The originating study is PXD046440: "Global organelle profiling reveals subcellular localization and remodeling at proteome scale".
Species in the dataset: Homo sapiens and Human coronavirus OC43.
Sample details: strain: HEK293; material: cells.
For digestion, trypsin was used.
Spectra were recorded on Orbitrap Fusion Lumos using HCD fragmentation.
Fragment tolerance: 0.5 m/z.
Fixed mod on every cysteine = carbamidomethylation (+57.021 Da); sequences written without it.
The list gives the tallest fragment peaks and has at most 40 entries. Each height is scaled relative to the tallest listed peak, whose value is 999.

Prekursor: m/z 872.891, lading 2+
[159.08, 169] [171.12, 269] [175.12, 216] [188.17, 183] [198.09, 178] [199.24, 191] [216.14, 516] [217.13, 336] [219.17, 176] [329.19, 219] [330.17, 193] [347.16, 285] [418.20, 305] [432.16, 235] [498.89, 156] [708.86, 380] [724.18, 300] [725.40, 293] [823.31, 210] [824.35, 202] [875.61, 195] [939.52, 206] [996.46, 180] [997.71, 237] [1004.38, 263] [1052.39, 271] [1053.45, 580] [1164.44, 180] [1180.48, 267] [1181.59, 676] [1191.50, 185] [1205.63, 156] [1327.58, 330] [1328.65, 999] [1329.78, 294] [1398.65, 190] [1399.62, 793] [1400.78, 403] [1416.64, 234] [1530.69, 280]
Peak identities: 175.12 -> y1, 432.16 -> y3, 724.18 -> y5, 823.31 -> y6, 1052.39 -> y8, 1180.48 -> y9, 1327.58 -> y10, 1398.65 -> y11, 216.14 -> b2, 347.16 -> b3, 418.20 -> b4, 198.09 -> b2-H2O, 199.24 -> b2-NH3, 329.19 -> b3-H2O, 1004.38 -> b9-NH3, 188.17 -> a2, 159.08 -> immonium W
Rank 1: NTMAFQNDVYEWAR (near certain)
Explained intensity: 36%
Bond coverage: 9 of 13
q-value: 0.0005
Species: Homo sapiens